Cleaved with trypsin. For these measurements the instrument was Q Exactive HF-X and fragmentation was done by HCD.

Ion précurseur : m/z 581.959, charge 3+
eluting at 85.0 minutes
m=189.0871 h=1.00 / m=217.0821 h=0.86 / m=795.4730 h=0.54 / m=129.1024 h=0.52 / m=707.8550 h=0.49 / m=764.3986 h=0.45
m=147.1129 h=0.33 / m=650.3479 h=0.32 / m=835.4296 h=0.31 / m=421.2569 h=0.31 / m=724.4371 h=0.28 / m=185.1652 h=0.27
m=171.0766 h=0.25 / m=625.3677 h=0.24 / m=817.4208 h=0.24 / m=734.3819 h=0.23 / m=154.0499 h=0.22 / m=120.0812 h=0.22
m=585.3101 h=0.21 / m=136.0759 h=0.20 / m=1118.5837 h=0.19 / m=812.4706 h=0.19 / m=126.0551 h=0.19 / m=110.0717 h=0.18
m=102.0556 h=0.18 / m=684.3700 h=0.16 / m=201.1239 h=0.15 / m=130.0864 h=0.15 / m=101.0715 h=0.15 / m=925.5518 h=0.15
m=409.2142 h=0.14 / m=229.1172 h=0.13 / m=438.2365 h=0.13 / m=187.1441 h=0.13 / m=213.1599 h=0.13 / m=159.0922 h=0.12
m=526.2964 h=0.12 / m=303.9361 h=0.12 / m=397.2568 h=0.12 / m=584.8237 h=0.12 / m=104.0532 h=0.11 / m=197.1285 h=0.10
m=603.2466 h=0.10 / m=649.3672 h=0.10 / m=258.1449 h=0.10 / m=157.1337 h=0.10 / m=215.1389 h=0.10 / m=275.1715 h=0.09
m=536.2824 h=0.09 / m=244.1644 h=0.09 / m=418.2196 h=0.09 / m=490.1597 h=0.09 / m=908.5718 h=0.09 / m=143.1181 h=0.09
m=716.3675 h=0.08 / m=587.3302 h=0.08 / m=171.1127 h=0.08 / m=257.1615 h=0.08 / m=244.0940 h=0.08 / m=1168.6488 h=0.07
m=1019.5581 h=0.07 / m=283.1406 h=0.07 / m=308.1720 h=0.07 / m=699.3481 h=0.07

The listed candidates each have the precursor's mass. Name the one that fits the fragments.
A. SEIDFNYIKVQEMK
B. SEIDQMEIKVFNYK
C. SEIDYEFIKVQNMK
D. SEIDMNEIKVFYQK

SEIDMNEIKVFYQK, listed as D.

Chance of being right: 99%
Peak annotations:
Q immonium	101.0715
E immonium	102.0556
M immonium	104.0532
F immonium	120.0812
y1-H2O	129.1024
y1-NH3	130.0864
Y immonium	136.0759
y1	147.1129
a2	189.0871
ID-CO internal	201.1239
b2	217.0821
ID internal	229.1172
NE internal	244.0940
y2-H2O	257.1615
y2-NH3	258.1449
y2	275.1715
y3	438.2365
DMNE internal	490.1597
y9++	584.8237
y4	585.3101
y10++	650.3479
y5	684.3700
y11-NH3++	699.3481
y11++	707.8550
y12++	764.3986
y6	812.4706
y7	925.5518
y9	1168.6488